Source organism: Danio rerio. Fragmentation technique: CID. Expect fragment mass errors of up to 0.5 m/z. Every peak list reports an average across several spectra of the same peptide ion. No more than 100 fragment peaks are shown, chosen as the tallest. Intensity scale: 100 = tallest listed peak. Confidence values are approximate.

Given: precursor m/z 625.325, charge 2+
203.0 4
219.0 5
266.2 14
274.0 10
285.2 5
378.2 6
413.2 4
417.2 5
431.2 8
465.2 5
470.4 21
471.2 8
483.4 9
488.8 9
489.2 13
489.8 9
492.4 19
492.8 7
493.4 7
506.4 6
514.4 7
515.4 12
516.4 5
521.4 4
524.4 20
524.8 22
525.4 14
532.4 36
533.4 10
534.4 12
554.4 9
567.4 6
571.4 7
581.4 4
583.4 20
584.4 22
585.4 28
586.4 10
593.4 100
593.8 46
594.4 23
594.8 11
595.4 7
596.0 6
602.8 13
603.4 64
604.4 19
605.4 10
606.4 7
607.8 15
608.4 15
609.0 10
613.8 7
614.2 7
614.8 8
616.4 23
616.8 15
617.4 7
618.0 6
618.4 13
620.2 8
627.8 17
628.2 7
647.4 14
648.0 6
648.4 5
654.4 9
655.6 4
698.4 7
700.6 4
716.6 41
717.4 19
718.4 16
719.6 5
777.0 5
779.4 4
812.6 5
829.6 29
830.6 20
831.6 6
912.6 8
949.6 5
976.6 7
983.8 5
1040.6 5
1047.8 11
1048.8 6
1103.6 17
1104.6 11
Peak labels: 431.2 [y_3 +FHK]; 532.4 [y_4 +T]; 603.4 [y_5 +A]; 716.6 [y_6 +I]; 829.6 [y_7 +L]; 976.6 [y_8 +M(ox)]; 488.8 [y_8^2]; 524.4 [y_9^2 +A]; 534.4 [b_5]; 647.4 [b_6 +I]; 1103.6 [b_10]; 266.2 [y_2-H2O]; 514.4 [y_4-H2O]; 585.4 [y_5-H2O]; 698.4 [y_6-H2O]; 812.6 [y_7-NH3]; 515.4 [y_4-NH3 or y_9-H2O^2]; 616.4 [precursor-H2O^2]; 533.4 [y_4+i]; 604.4 [y_5+i]; 717.4 [y_6+i]; 1104.6 [b_10+i]
Top hit: AMAM(ox)LIATFHK [99%]
Monoisotopic mass: 1248.6359 Da
Intensity explained: 36%
Order taken from the database: A1-M2, F9-H10